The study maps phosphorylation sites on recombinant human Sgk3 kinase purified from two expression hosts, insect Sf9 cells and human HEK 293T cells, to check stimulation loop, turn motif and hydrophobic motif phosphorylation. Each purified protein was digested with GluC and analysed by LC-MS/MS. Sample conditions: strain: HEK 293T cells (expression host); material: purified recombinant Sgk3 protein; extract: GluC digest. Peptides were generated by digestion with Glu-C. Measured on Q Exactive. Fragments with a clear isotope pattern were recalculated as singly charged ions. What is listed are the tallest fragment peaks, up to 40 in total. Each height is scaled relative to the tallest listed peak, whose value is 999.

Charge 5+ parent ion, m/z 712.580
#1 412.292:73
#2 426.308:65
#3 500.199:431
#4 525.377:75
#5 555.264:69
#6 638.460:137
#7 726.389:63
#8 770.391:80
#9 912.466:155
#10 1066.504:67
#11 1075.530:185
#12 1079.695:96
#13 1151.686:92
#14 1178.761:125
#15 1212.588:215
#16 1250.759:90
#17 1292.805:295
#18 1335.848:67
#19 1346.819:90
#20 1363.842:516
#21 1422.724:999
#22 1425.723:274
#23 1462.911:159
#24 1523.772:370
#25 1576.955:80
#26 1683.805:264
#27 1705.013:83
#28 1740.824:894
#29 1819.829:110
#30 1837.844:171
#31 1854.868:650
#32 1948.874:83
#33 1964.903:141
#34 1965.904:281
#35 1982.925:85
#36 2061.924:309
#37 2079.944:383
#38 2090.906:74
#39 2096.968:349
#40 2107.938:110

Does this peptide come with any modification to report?
Yes, report carbamidomethylation on C20.

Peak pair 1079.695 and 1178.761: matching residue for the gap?
Spacing 99.066 -> valine (V), residue mass 99.068.

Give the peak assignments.
  555.264 y4
  770.391 y6 +SK
  912.466 y8 +AA
  1075.530 y9 +Y
  1212.588 y10 +H
  1422.724 y12 +PL
  1523.772 y13 +T
  1683.805 y14 +C(cam)
  1740.824 y15 +G
  1854.868 y16 +N
  1982.925 y17 +Q
  2096.968 y18 +N
  412.292 b4
  525.377 b5 +L
  638.460 b6 +L
  1079.695 b11
  1178.761 b12 +V
  1292.805 b13 +N
  1363.842 b14 +A
  1462.911 b15 +V
  1576.955 b16 +N
  1705.013 b17 +Q
  1837.844 y16-NH3
  1964.903 y17-H2O
  1965.904 y17-NH3
  2079.944 y18-NH3
  1346.819 b14-NH3
  1335.848 a14
  426.308 int KALL

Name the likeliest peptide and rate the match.
IVKALLGKGAQVNAVNQNGC(cam)TPLHYAASKNRHE
Estimated confidence: 99%

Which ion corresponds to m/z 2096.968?
At m/z 2096.968: y18, corresponding to the last 18 residues (NQNGCTPLHYAASKNRHE), charge 1+.

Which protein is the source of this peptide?
26S proteasome non-ATPase regulatory subunit 10 (PSMD10, O75832), residues 88 to 120.

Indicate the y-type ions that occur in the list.
y4, y6, y8, y9, y10, y12, y13, y14, y15, y16, y17 and y18.

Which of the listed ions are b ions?
b4, b5, b6, b11, b12, b13, b14, b15, b16 and b17.